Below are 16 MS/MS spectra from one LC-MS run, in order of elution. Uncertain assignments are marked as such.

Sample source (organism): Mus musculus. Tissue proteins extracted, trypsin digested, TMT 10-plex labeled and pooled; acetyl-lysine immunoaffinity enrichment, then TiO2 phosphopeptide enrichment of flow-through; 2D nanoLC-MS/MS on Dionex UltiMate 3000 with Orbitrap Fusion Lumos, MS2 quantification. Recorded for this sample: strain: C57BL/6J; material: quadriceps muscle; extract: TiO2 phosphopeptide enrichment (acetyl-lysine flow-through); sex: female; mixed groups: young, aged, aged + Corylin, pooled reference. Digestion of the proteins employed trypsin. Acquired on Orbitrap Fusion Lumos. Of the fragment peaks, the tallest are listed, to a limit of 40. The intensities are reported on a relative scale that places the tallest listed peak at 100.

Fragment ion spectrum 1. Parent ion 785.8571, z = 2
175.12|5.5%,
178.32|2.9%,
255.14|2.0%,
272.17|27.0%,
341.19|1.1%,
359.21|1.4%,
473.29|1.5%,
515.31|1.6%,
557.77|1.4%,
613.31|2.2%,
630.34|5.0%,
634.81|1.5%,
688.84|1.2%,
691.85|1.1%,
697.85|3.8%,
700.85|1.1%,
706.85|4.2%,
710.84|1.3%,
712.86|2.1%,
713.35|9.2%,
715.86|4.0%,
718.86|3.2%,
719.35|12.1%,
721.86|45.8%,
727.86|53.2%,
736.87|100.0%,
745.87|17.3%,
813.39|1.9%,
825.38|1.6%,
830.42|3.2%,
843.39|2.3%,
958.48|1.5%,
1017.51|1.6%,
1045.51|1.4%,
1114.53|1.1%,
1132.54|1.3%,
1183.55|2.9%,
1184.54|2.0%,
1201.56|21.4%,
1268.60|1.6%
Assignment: (+229.16)-ERDAEQSSS(+79.97)PR
How sure: 0.99
Alternatives: none found
Mods: a TMT 6/10/11-plex tag on the N-terminus and phosphorylation on S9
Formula: C56[13C]4H101N19[15N]O27P
Theoretical neutral mass: 1569.6987 Da
Matched intensity: 51%
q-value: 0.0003
Observed mass: 1569.700 Da
Peak assignments: {"y1": 175.12, "y2": 272.17, "b1": 359.21, "b2": 515.31, "b3": 630.34, "b5": 830.42, "b6": 958.48, "b7": 1045.51, "b8": 1132.54, "y2-NH3": 255.14, "y3-H3PO4": 341.19, "y8-H3PO4": 843.39, "b3-NH3": 613.31, "b5-NH3": 813.39, "b8-H2O": 1114.53, "b8-H2O²⁺": 557.77, "b9-H3PO4": 1201.56, "a7": 1017.51, "p-H3PO4²⁺": 736.87}

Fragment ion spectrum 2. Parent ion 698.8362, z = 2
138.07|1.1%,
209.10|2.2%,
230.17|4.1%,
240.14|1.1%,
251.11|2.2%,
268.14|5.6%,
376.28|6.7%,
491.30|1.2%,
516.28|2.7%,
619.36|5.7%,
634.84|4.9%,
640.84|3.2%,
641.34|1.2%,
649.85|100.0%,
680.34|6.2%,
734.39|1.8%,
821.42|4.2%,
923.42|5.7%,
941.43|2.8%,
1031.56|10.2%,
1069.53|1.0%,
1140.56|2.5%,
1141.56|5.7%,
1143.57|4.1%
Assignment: (+42.01)-S(+79.97)RPLSDQDK(+229.16)
How sure: 0.99
Alternatives: none found
Mods: acetylation on the N-terminus, phosphorylation on S1 and a TMT 6/10/11-plex tag on K9
Formula: C52[13C]4H95N15[15N]O23P
Theoretical neutral mass: 1395.6598 Da
Matched intensity: 83%
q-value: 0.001
Observed mass: 1395.658 Da
Peak assignments: {"y1": 376.28, "y2": 491.30, "y3": 619.36, "y4": 734.39, "y5": 821.42, "y7": 1031.56, "y7²⁺": 516.28, "b2-H3PO4": 268.14, "b6-H3PO4": 680.34, "b8-H3PO4": 923.42, "p-H3PO4²⁺": 649.85, "tag ion": 230.17}

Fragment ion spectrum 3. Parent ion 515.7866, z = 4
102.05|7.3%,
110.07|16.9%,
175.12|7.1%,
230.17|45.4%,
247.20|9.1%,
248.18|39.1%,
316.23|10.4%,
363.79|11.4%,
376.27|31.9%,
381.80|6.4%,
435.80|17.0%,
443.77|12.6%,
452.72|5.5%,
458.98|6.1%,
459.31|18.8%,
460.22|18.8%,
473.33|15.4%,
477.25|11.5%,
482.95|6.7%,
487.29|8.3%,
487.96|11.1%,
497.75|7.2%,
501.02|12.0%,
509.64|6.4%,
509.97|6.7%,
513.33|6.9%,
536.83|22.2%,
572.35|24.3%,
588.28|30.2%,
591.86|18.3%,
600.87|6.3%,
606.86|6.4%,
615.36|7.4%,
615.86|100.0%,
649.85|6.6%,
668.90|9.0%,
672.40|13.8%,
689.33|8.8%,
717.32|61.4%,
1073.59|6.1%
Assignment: (+229.16)-DDQEISASDK(+229.16)HK(+229.16)
How sure: 0.99
Alternatives: none found
Mods: a TMT 6/10/11-plex tag on the N-terminus, a TMT 6/10/11-plex tag on K10 and a TMT 6/10/11-plex tag on K12
Formula: C79[13C]12H149N20[15N]3O30
Theoretical neutral mass: 2059.1154 Da
Matched intensity: 61%
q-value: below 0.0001
Observed mass: 2059.117 Da
Peak assignments: {"y1": 376.27, "y2": 513.33, "y3²⁺": 435.80, "y5²⁺": 536.83, "y6²⁺": 572.35, "y7²⁺": 615.86, "y8²⁺": 672.40, "b2": 460.22, "b3": 588.28, "b4": 717.32, "y7-H2O²⁺": 606.86, "a4": 689.33, "imm(E)": 102.05, "imm(H)": 110.07, "tag ion": 230.17}

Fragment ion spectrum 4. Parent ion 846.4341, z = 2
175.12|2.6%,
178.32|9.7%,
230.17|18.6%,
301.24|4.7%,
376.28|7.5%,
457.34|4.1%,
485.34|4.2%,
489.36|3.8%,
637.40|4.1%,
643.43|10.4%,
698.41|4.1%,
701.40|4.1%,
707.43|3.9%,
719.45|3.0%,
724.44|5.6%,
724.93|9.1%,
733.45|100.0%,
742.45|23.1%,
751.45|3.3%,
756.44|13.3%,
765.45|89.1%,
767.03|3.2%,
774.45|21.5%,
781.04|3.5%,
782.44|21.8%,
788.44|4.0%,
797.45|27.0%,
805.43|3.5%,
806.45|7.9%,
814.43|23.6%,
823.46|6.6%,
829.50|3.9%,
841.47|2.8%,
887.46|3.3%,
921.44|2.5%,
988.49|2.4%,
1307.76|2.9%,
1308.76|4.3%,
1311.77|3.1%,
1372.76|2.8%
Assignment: (+229.16)-VRM(+15.99)S(+79.97)ADAM(+15.99)LK(+229.16)
How sure: 0.90
Alternatives: none found
Mods: a TMT 6/10/11-plex tag on the N-terminus, oxidation on M3, phosphorylation on S4, oxidation on M8 and a TMT 6/10/11-plex tag on K10
Formula: C62[13C]8H125N16[15N]2O23PS2
Theoretical neutral mass: 1690.8553 Da
Matched intensity: 26%
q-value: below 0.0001
Observed mass: 1690.854 Da
Peak assignments: {"y1": 376.28, "y2": 489.36, "y4": 707.43, "b2": 485.34, "y4-CH4SO": 643.43, "y5-NH3": 805.43, "y6-CH4SO": 829.50, "b4-H3PO4": 701.40, "b6-H3PO4": 887.46, "b6-CH4SO": 921.44, "a1": 301.24, "a2": 457.34, "p-H3PO4²⁺": 797.45, "p-CH4SO²⁺": 814.43, "tag ion": 230.17}

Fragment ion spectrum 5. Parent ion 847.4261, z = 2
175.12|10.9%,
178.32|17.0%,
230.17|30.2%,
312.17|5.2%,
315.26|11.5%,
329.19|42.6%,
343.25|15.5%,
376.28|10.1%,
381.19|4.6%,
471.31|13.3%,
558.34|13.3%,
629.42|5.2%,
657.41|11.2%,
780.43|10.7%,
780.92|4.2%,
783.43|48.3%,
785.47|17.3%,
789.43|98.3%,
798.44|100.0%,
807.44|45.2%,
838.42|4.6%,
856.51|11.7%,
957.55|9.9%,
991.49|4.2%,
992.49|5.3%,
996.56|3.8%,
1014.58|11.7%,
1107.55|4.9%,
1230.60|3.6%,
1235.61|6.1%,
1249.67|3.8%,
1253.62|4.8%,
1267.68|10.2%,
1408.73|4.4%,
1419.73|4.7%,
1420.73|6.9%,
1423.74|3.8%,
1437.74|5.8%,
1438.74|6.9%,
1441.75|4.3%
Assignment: (+229.16)-LQSVQATGPSS(+79.97)PGR
How sure: 0.90
Alternatives: (+229.16)-LQSVQATGPS(+79.97)SPGR, 0.10
Mods: a TMT 6/10/11-plex tag on the N-terminus and phosphorylation on S11
Formula: C65[13C]4H118N20[15N]O26P
Theoretical neutral mass: 1692.8399 Da
Matched intensity: 52%
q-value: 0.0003
Observed mass: 1692.838 Da
Peak assignments (top candidate): {"y1": 175.12, "y3": 329.19, "b1": 343.25, "b2": 471.31, "b3": 558.34, "b4": 657.41, "b5": 785.47, "b6": 856.51, "b7": 957.55, "b8": 1014.58, "y3-NH3": 312.17, "y13-H3PO4": 1253.62, "b8-H2O": 996.56, "b11-H3PO4": 1267.68, "a1": 315.26, "a4": 629.42, "p-H3PO4²⁺": 798.44, "p-H2O²⁺": 838.42, "tag ion": 230.17}

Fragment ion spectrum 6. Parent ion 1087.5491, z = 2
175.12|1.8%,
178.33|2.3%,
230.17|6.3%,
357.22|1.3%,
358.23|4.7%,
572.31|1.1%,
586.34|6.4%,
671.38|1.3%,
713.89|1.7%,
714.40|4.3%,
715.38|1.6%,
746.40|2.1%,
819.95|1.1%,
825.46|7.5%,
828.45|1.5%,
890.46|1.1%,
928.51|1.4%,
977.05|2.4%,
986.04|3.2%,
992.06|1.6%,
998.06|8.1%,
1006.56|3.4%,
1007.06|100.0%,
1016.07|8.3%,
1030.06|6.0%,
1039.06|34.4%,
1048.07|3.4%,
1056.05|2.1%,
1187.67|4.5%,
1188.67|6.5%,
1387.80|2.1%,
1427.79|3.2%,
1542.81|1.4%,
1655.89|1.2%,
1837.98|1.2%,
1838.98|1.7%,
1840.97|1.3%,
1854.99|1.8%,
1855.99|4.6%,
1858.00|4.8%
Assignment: (+229.16)-QLDEK(+229.16)DAM(+15.99)VSQLS(+79.97)R
How sure: 0.70
Alternatives: (+229.16)-QLDEK(+229.16)DAM(+15.99)VS(+79.97)QLSR, 0.20
Observed mass: 2173.084 Da
Peak assignments (top candidate): {"y1": 175.12, "b1": 358.23, "b3": 586.34, "b4": 715.38, "b6": 1187.67, "y3-H3PO4": 357.22, "y5-H3PO4": 572.31, "y6-H3PO4": 671.38, "b11-CH4SO": 1655.89, "tag ion": 230.17, "b6 isotope": 1188.67}

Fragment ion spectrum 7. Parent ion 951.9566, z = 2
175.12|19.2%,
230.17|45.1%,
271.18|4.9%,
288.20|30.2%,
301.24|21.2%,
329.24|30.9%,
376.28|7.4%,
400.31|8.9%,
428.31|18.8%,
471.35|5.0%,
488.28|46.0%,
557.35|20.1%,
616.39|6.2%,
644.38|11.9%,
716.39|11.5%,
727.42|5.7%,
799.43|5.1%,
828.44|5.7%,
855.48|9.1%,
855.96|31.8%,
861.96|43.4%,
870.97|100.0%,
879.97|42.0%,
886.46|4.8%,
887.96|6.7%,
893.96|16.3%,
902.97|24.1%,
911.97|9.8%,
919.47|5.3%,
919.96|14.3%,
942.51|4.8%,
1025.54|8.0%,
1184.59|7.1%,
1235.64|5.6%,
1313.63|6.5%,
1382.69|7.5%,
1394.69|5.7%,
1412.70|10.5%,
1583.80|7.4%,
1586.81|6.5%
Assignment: (+229.16)-VVESM(+15.99)QST(+79.97)LDAEIR
How sure: 0.90
Alternatives: (+229.16)-VVESM(+15.99)QS(+79.97)TLDAEIR, 0.10
Mods: a TMT 6/10/11-plex tag on the N-terminus, oxidation on M5 and phosphorylation on T8
Formula: C73[13C]4H133N19[15N]O31PS
Theoretical neutral mass: 1901.9009 Da
Matched intensity: 51%
Observed mass: 1901.899 Da
Peak assignments (top candidate): {"y1": 175.12, "y2": 288.20, "y4": 488.28, "y6": 716.39, "b1": 329.24, "b2": 428.31, "b3": 557.35, "b4": 644.38, "b6": 919.47, "y2-NH3": 271.18, "y7-H3PO4": 799.43, "y8-H3PO4": 886.46, "b5-CH4SO": 727.42, "b6-CH4SO": 855.48, "b7-CH4SO": 942.51, "a1": 301.24, "a2": 400.31, "a4": 616.39, "p-H3PO4²⁺": 902.97, "p-CH4SO²⁺": 919.96, "tag ion": 230.17}

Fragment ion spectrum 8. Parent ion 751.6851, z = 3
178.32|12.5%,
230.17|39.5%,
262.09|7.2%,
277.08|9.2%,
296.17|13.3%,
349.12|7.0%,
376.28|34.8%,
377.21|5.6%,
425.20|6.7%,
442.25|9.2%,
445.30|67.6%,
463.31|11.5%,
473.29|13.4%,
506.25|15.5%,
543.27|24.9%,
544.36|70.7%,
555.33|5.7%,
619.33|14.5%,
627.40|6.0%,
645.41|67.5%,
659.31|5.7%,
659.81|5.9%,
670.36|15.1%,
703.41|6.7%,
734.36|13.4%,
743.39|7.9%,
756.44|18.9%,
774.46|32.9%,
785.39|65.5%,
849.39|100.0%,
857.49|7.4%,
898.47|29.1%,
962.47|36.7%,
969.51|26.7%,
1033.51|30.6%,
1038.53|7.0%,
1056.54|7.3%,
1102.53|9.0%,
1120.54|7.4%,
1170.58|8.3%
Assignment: (+229.16)-M(+15.99)EIDDLASNM(+15.99)ETVS(+79.97)K(+229.16)
How sure: 0.99
Alternatives: none found
Mods: a TMT 6/10/11-plex tag on the N-terminus, oxidation on M1, oxidation on M10, phosphorylation on S14 and a TMT 6/10/11-plex tag on K15
Formula: C84[13C]8H156N19[15N]2O37PS2
Theoretical neutral mass: 2252.0359 Da
Matched intensity: 87%
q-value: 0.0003
Observed mass: 2252.033 Da
Peak assignments: {"y1": 376.28, "y2": 543.27, "y4": 743.39, "b1": 377.21, "b2": 506.25, "b3": 619.33, "b4": 734.36, "b5": 849.39, "b6": 962.47, "b7": 1033.51, "b8": 1120.54, "y2-H3PO4": 445.30, "y3-H3PO4": 544.36, "y4-H3PO4": 645.41, "y5-H3PO4": 774.46, "b2-CH4SO": 442.25, "b3-CH4SO": 555.33, "b4-CH4SO": 670.36, "b5-CH4SO": 785.39, "b6-CH4SO": 898.47, "b7-CH4SO": 969.51, "b8-CH4SO": 1056.54, "b8-H2O": 1102.53, "b9-CH4SO": 1170.58, "internal NM(+15.99)": 262.09, "internal M(+15.99)E": 277.08, "internal SNM(+15.99)": 349.12, "tag ion": 230.17}

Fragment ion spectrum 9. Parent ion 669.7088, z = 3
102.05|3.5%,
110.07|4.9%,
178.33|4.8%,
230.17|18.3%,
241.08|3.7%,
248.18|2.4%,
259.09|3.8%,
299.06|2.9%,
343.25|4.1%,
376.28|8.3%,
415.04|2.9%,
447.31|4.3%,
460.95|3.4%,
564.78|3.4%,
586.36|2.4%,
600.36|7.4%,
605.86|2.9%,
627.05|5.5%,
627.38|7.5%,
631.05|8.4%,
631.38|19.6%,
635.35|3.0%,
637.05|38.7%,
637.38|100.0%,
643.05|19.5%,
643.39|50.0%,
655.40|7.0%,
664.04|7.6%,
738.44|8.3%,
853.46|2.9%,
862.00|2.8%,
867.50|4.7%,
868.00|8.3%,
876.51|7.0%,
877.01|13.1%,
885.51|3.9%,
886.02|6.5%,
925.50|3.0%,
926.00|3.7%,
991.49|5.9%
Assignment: (+229.16)-LS(+79.97)STVK(+229.16)DTNFK(+229.16)
How sure: 0.40
Alternatives: (+229.16)-LSS(+79.97)TVK(+229.16)DTNFK(+229.16), 0.35; (+229.16)-LSST(+79.97)VK(+229.16)DTNFK(+229.16), 0.25
Observed mass: 2006.105 Da
Peak assignments (top candidate): {"y1": 376.28, "y3": 637.38, "y4": 738.44, "y5": 853.46, "y6²⁺": 605.86, "y7²⁺": 655.40, "b1": 343.25, "b7²⁺": 635.35, "b4-H3PO4": 600.36, "b7-H3PO4²⁺": 586.36, "p-H3PO4³⁺": 637.05, "p-NH3³⁺": 664.04, "tag ion": 230.17}

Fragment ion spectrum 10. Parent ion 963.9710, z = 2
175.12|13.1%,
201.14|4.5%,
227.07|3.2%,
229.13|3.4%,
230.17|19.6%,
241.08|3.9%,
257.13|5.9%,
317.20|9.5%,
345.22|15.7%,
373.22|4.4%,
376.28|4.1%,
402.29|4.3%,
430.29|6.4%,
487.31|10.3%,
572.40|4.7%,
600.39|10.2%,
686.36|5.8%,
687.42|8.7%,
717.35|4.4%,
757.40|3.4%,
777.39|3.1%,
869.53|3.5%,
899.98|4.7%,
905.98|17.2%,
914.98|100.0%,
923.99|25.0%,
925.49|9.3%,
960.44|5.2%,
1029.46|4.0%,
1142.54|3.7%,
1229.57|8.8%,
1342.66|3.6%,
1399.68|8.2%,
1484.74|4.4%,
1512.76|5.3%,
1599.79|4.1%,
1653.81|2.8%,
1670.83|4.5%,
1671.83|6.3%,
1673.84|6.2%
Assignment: (+229.16)-SLGLSLS(+79.97)GGEQEDAVR
How sure: 0.99
Alternatives: none found
Mods: a TMT 6/10/11-plex tag on the N-terminus and phosphorylation on S7
Formula: C74[13C]4H133N21[15N]O32P
Theoretical neutral mass: 1925.9298 Da
Matched intensity: 68%
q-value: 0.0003
Observed mass: 1925.927 Da
Peak assignments: {"y1": 175.12, "y3": 345.22, "y6": 717.35, "y9": 960.44, "b1": 317.20, "b2": 430.29, "b3": 487.31, "b4": 600.39, "b5": 687.42, "y10-H3PO4": 1029.46, "y11-H3PO4": 1142.54, "y12-H3PO4": 1229.57, "y13-H3PO4": 1342.66, "y14-H3PO4": 1399.68, "y15-H3PO4": 1512.76, "b7-H3PO4": 869.53, "b13-H3PO4": 1484.74, "a2": 402.29, "a4": 572.40, "p-H3PO4²⁺": 914.98, "tag ion": 230.17}

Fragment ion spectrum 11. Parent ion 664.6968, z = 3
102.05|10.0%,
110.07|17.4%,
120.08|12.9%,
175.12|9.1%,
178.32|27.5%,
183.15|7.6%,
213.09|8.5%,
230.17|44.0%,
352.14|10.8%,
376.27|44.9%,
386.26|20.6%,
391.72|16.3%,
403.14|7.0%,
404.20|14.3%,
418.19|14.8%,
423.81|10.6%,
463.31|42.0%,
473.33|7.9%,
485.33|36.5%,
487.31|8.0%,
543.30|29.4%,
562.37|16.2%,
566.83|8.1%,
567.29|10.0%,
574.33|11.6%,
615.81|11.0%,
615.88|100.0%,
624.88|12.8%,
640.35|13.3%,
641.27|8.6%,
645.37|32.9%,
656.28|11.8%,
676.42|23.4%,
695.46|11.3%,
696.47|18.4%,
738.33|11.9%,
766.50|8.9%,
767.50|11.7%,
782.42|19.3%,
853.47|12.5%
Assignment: (+229.16)-TET(+79.97)PPPLASLNVSK(+229.16)
How sure: 0.85
Alternatives: (+229.16)-T(+79.97)ETPPPLASLNVSK(+229.16), 0.05
Mods: a TMT 6/10/11-plex tag on the N-terminus, phosphorylation on T3 and a TMT 6/10/11-plex tag on K14
Formula: C80[13C]8H149N18[15N]2O29P
Theoretical neutral mass: 1991.0746 Da
Matched intensity: 32%
Observed mass: 1991.069 Da
Peak assignments (top candidate): {"y1": 376.27, "y2": 463.31, "y3": 562.37, "y4": 676.42, "b3": 641.27, "b4": 738.33, "b3-H3PO4": 543.30, "b4-H3PO4": 640.35, "imm(E)": 102.05, "tag ion": 230.17}

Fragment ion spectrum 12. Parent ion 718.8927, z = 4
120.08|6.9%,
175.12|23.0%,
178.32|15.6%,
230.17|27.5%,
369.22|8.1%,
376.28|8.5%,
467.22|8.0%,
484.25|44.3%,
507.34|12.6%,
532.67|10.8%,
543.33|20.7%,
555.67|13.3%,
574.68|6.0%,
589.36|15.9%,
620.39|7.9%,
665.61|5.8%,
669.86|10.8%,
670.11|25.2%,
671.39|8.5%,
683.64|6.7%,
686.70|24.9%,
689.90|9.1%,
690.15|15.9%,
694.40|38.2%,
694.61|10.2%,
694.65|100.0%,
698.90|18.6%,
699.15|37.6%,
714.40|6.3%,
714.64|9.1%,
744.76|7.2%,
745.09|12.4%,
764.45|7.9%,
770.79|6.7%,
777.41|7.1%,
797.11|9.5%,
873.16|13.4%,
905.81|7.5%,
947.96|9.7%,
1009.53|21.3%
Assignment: (+229.16)-VVDLK(+229.16)PELSRST(+79.97)PSLVEPPDR
How sure: 0.50
Alternatives: (+229.16)-VVDLK(+229.16)PELSRS(+79.97)TPSLVEPPDR, 0.20; (+229.16)-VVDLK(+229.16)PELS(+79.97)RSTPSLVEPPDR, 0.20
Observed mass: 2871.542 Da
Peak assignments (top candidate): {"y1": 175.12, "y4": 484.25, "y9": 1009.53, "y18³⁺": 777.41, "b3": 543.33, "b5²⁺": 507.34, "b7²⁺": 620.39, "b10³⁺": 532.67, "b17³⁺": 797.11, "y4-NH3": 467.22, "p-H3PO4⁴⁺": 694.40, "p-H2O⁴⁺": 714.40, "p-NH3⁴⁺": 714.64, "tag ion": 230.17, "p-H3PO4⁴⁺ isotope": 694.65}

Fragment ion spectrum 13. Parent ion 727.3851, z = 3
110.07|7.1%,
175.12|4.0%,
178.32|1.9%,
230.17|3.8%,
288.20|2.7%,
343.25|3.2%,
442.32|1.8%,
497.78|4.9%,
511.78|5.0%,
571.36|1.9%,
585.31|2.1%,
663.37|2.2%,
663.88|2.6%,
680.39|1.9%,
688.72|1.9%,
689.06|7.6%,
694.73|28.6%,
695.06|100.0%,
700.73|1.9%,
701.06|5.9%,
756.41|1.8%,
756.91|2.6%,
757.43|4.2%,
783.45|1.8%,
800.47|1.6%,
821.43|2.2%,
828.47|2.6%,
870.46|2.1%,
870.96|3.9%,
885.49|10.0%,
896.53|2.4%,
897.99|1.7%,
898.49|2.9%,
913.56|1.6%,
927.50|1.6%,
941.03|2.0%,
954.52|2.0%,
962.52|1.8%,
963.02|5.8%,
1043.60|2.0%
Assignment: (+229.16)-LVEGEAGHFLTSRVS(+79.97)LR
How sure: 0.45
Alternatives: (+229.16)-LVEGEAGHFLTS(+79.97)RVSLR, 0.40; (+229.16)-LVEGEAGHFLT(+79.97)SRVSLR, 0.15
Observed mass: 2179.133 Da
Peak assignments (top candidate): {"y1": 175.12, "y2": 288.20, "b1": 343.25, "b2": 442.32, "b3": 571.36, "b5": 757.43, "b6": 828.47, "b7": 885.49, "b8²⁺": 511.78, "b9²⁺": 585.31, "y7-H3PO4": 800.47, "y8-H3PO4": 913.56, "y12-H3PO4²⁺": 663.37, "y14-H3PO4²⁺": 756.41, "y16-H3PO4²⁺": 870.46, "b15-H3PO4²⁺": 897.99, "p-H3PO4³⁺": 694.73, "imm(H)": 110.07, "tag ion": 230.17, "y12-H3PO4²⁺ isotope": 663.88, "y14-H3PO4²⁺ isotope": 756.91, "y16-H3PO4²⁺ isotope": 870.96, "b15-H3PO4²⁺ isotope": 898.49}

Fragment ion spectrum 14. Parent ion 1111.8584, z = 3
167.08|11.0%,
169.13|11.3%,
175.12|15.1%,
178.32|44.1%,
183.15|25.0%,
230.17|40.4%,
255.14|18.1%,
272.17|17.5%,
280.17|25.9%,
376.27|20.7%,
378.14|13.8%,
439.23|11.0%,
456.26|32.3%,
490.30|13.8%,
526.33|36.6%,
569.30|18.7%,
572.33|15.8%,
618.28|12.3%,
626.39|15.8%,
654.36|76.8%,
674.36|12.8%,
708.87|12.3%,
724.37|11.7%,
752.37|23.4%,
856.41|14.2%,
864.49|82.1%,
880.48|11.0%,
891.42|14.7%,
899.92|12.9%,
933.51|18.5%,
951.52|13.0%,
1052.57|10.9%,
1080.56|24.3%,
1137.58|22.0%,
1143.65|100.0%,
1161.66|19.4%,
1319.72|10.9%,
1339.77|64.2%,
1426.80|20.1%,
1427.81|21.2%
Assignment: (+229.16)-RAS(+79.97)GAPEAEGPLSC(+45.99)QSPVPIS(+79.97)PLPTPSPR
How sure: 0.99
Alternatives: none found
Mods: a TMT 6/10/11-plex tag on the N-terminus, phosphorylation on S3, methylthio (MMTS) blocking on C14 and phosphorylation on S21
Formula: C134[13C]4H228N37[15N]O49P2S2
Theoretical neutral mass: 3332.5539 Da
Matched intensity: 76%
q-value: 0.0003
Observed mass: 3332.553 Da
Peak assignments: {"y1": 175.12, "y2": 272.17, "y4": 456.26, "y6": 654.36, "y8": 864.49, "b5": 752.37, "b10²⁺": 618.28, "y2-NH3": 255.14, "y4-NH3": 439.23, "y9-H3PO4": 933.51, "y11-H3PO4": 1143.65, "y11-H3PO4²⁺": 572.33, "y13-H3PO4": 1339.77, "y14-H3PO4": 1426.80, "b3-H3PO4": 526.33, "b7-H3PO4": 880.48, "b8-H3PO4": 951.52, "b9-H3PO4": 1080.56, "b10-H3PO4": 1137.58, "b10-H3PO4²⁺": 569.30, "b12-H3PO4²⁺": 674.36, "b15-H3PO4²⁺": 856.41, "b16-H3PO4²⁺": 899.92, "a5": 724.37, "internal PIS(+79.97)": 378.14, "tag ion": 230.17, "y14-H3PO4 isotope": 1427.81}

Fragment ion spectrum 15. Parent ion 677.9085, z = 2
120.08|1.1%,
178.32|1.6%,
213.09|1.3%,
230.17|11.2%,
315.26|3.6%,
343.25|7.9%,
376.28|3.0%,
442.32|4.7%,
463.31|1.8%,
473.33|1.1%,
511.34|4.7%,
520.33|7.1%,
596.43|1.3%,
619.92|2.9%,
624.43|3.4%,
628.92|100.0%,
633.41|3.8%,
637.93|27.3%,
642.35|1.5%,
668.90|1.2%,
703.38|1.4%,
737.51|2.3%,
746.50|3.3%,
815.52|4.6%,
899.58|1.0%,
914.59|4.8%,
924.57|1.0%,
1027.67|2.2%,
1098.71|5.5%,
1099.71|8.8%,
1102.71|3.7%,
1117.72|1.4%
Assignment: (+229.16)-LVS(+79.97)LIGSK(+229.16)
How sure: 0.99
Alternatives: none found
Mods: a TMT 6/10/11-plex tag on the N-terminus, phosphorylation on S3 and a TMT 6/10/11-plex tag on K8
Formula: C53[13C]8H110N11[15N]2O18P
Theoretical neutral mass: 1353.8038 Da
Matched intensity: 73%
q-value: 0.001
Observed mass: 1353.802 Da
Peak assignments: {"y1": 376.28, "y2": 463.31, "y3": 520.33, "y4": 633.41, "y5": 746.50, "b1": 343.25, "b2": 442.32, "y6-H3PO4": 815.52, "y7-H3PO4": 914.59, "b3-H3PO4": 511.34, "b4-H3PO4": 624.43, "b5-H3PO4": 737.51, "a1": 315.26, "p-H3PO4²⁺": 628.92, "p-H2O²⁺": 668.90, "tag ion": 230.17}

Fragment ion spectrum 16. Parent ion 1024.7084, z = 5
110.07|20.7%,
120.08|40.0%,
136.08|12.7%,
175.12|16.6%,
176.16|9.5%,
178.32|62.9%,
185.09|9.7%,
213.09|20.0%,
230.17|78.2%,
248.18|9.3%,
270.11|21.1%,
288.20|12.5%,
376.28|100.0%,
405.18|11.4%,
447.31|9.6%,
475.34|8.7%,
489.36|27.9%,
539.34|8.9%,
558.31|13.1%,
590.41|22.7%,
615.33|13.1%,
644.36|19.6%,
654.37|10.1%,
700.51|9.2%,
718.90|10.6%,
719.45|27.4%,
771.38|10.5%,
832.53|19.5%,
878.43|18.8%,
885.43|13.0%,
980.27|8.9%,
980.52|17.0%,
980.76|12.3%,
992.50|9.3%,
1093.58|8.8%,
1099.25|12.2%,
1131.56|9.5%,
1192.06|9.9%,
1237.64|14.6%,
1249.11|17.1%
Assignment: (+229.16)-LK(+229.16)PESM(+15.99)YETWEDDLDGIHIVAFAEEADPDGYEFLETLK(+229.16)
How sure: 0.45
Alternatives: (+229.16)-LK(+229.16)PESMYETW(+15.99)EDDLDGIHIVAFAEEADPDGYEFLETLK(+229.16), 0.10
Observed mass: 5118.506 Da
Peak assignments (top candidate): {"y1": 376.28, "y2": 489.36, "y3": 590.41, "y4": 719.45, "y5": 832.53, "b2": 700.51, "b12²⁺": 992.50, "b17²⁺": 1249.11, "internal PDG": 270.11, "imm(H)": 110.07, "imm(F)": 120.08, "imm(Y)": 136.08, "tag ion": 230.17}